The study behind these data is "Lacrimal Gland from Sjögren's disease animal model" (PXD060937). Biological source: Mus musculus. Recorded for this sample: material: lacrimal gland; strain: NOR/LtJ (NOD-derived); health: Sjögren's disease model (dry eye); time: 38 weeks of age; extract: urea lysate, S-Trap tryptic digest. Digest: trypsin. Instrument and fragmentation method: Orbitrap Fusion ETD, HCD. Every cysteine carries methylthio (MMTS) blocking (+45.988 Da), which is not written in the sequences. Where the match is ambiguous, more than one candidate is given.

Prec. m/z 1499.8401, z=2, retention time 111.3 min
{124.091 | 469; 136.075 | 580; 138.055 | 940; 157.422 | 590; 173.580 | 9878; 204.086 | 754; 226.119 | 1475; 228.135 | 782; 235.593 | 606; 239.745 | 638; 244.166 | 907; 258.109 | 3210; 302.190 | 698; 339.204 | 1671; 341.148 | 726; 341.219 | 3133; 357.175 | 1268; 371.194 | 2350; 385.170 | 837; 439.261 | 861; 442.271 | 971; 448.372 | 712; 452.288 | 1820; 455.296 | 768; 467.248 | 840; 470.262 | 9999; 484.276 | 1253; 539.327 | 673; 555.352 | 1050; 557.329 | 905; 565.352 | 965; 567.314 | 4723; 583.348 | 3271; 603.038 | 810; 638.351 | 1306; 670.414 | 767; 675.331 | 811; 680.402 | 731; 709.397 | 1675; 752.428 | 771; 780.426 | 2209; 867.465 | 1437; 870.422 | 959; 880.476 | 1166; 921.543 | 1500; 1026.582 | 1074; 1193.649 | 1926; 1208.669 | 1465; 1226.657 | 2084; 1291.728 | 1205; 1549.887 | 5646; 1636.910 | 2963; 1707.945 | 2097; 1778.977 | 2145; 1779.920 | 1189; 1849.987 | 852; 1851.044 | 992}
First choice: IVQEIPQLLDAAASPLIAEQEVLEALPK
Reliability: confident
PTMs: none
Calculated mass: 2997.6638 Da
Error: +0.6 ppm
Bonds covered: 14 of 27
Organism: Mus musculus
Observed mass: 2997.666 Da
Order not fixed by the main ion series: I1-Q3, Q7-L8, L9-A11, P15-I17, A18-E19, Q20-V22, E24-L26, P27-K28
Assigned peaks:
244.166  y2
557.329  y5
670.414  y6
1026.582  y9
1226.657  y11
1549.887  y14
1636.910  y15
1707.945  y16
1778.977  y17
1208.669  y23^2
341.219  b3
470.262  b4
583.348  b5
680.402  b6
921.543  b8
1291.728  b12
555.352  a5
226.119  internal PQ
228.135  internal VQ
258.109  internal QE
339.204  internal IPQ
357.175  internal VQE
371.194  internal QEI
452.288  internal IPQL
567.314  internal PQLLD
638.351  internal PQLLDA